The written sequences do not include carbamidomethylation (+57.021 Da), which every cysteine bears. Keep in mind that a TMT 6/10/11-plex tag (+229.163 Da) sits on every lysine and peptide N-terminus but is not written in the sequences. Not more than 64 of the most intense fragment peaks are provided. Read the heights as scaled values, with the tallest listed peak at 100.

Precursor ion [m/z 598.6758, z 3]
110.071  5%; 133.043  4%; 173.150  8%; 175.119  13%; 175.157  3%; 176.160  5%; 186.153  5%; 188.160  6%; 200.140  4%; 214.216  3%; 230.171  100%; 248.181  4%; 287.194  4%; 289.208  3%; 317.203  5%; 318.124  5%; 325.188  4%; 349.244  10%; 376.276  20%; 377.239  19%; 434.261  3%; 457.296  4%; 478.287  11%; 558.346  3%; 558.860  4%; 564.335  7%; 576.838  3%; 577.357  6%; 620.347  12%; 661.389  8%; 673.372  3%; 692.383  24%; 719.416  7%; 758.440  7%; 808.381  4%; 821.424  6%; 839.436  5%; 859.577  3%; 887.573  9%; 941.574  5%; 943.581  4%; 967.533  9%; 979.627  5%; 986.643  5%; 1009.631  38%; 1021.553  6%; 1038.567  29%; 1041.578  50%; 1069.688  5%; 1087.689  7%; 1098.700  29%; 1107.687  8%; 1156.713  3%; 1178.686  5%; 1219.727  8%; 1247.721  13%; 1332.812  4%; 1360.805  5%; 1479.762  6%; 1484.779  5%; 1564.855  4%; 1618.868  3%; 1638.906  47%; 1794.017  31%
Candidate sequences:
- SVNKVTCLVCR (90%)
Calculated monoisotopic mass: 1793.0057 Da | Error: -0.1 ppm | Share of listed intensity explained: 32% | Bond coverage: 7 of 10 | Protein match: Bromodomain adjacent to zinc finger domain protein 2A (BAZ2A, Q9UIF9) | Protein positions: 1673-1683 | Protein's organism: Homo sapiens | Residues the ladder does not order: V2-K4, V9-C10
Interpreted peaks:
110.071  5% ?; 133.043  4% Imm-C(cam); 173.150  8% ?; 175.119  13% y1; 175.157  3% ?; 176.160  5% ?; 186.153  5% ?; 188.160  6% ?; 200.140  4% ?; 214.216  3% ?; 230.171  100% tag ion; 248.181  4% ?; 287.194  4% ?; 289.208  3% a1; 317.203  5% b1; 318.124  5% y2-NH3; 325.188  4% ?; 349.244  10% ?; 376.276  20% ?; 377.239  19% ?; 434.261  3% ?; 457.296  4% ?; 478.287  11% ?; 558.346  3% ?; 558.860  4% ?; 564.335  7% ?; 576.838  3% ?; 577.357  6% ?; 620.347  12% ?; 661.389  8% ?; 673.372  3% ?; 692.383  24% ?; 719.416  7% ?; 758.440  7% ?; 808.381  4% y6; 821.424  6% ?; 839.436  5% ?; 859.577  3% a4; 887.573  9% b4; 941.574  5% ?; 943.581  4% ?; 967.533  9% ?; 979.627  5% ?; 986.643  5% b5; 1009.631  38% ?; 1021.553  6% ?; 1038.567  29% ?; 1041.578  50% ?; 1069.688  5% b6-H2O; 1087.689  7% b6; 1098.700  29% ?; 1107.687  8% ?; 1156.713  3% ?; 1178.686  5% ?; 1219.727  8% a7; 1247.721  13% b7; 1332.812  4% a8; 1360.805  5% b8; 1479.762  6% ?; 1484.779  5% ?; 1564.855  4% ?; 1618.868  3% ?; 1638.906  47% ?; 1794.017  31% precursor

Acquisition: Biological source: Homo sapiens. Conditions of this sample: strain: iPSC line with NKX2-1 GFP and SFTPC tdTomato reporters; material: iPSC-derived alveolar epithelial type 2 cells; genotype: doxycycline-inducible KRAS G12D in AAVS1; extract: whole proteome; tmt mix: doxycycline vs vehicle. The enzyme used for digestion was trypsin. Recorded on Q Exactive HF-X. Fragment peaks have been charge-reduced to 1+ wherever their charge could be determined.